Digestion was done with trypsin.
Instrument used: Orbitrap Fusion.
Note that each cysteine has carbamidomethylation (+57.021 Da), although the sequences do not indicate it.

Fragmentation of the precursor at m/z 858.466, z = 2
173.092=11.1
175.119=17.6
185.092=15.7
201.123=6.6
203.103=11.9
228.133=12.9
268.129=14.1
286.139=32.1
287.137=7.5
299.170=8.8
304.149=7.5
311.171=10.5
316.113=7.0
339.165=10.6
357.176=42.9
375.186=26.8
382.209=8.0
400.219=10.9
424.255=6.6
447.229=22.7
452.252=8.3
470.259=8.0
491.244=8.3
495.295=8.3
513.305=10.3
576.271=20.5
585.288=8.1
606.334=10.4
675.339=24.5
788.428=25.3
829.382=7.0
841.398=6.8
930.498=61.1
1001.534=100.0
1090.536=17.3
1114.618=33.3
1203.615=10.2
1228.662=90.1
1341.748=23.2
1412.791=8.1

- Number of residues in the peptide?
  Length: 17 residues.

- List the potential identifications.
  TTTAINLAAALVESGQR (0.99)

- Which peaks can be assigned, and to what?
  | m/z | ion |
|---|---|
| 173.092 | int. TA |
| 175.119 | y1 |
| 185.092 | b2-H2O |
| 203.103 | b2 |
| 228.133 | int. IN |
| 286.139 | b3-H2O |
| 299.170 | int. AIN |
| 304.149 | b3 |
| 357.176 | b4-H2O |
| 375.186 | b4 |
| 400.219 | int. TAIN |
| 447.229 | y4 |
| 470.259 | b5-H2O |
| 576.271 | y5 |
| 585.288 | b6-NH3 |
| 675.339 | y6 |
| 788.428 | y7 |
| 930.498 | y9 |
| 1001.534 | y10 |
| 1114.618 | y11 |
| 1228.662 | y12 |
| 1341.748 | y13 |
| 1412.791 | y14 |

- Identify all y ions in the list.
  y1, y4, y5, y6, y7, y9, y10, y11, y12, y13 and y14.